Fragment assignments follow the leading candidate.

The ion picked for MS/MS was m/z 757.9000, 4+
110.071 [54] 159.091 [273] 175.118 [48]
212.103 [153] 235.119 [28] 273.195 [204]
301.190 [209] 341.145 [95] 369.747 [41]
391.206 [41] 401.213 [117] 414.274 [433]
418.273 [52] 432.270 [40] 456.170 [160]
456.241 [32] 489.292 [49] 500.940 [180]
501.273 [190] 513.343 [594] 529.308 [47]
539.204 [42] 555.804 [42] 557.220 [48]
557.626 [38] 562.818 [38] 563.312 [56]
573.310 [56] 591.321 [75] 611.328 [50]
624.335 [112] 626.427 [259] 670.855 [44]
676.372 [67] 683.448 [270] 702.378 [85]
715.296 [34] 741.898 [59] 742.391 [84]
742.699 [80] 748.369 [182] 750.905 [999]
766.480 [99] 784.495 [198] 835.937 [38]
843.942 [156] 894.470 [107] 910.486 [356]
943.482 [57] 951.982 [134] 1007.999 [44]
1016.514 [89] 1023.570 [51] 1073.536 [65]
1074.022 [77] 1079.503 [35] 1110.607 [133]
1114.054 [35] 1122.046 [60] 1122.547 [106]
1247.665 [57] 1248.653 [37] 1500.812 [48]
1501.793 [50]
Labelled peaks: 110.071 [immonium H] | 159.091 [immonium W] | 175.118 [y1] | 212.103 [internal PN] | 235.119 [internal PH] | 341.145 [internal PNE] | 391.206 [internal PGVH] | 401.213 [y3] | 456.170 [internal PNED] | 500.940 [y13+++] | 501.273 [y13+++ isotope] | 529.308 [y4] | 555.804 [y9++] | 557.220 [internal PNEDT] | 591.321 [internal PGVHSL] | 624.335 [y10++] | 676.372 [y5] | 702.378 [y12++] | 741.898 [y13-H2O++] | 742.391 [y13-NH3++] | 748.369 [y19+++] | 750.905 [y13++] | 843.942 [y14++] | 894.470 [y15++] | 910.486 [y7] | 951.982 [y16++] | 1007.999 [y17-NH3++] | 1016.514 [y17++] | 1023.570 [y8] | 1073.536 [y18++] | 1110.607 [y9] | 1122.046 [y19++] | 1122.547 [y19++ isotope] | 1247.665 [y10] | 1500.812 [y13]
Peptide call: [Acetyl]-IFLVLGTPNEDTWPGVHSLPHFKPER (prob. 0.99)
Modified residues: acetylation on the N-terminus
Formula: C142H210N36O38
Calculated mass: 3027.5607 Da
Error: +3.4 ppm
Cleavages seen: 16 of 25
Measured neutral mass: 3027.571 Da
Order taken from the database: I1-T7, G15-V16, P20-H21, P24-E25

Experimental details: Organism: Homo sapiens. Proteolytic enzyme: trypsin. Dissociation method: HCD.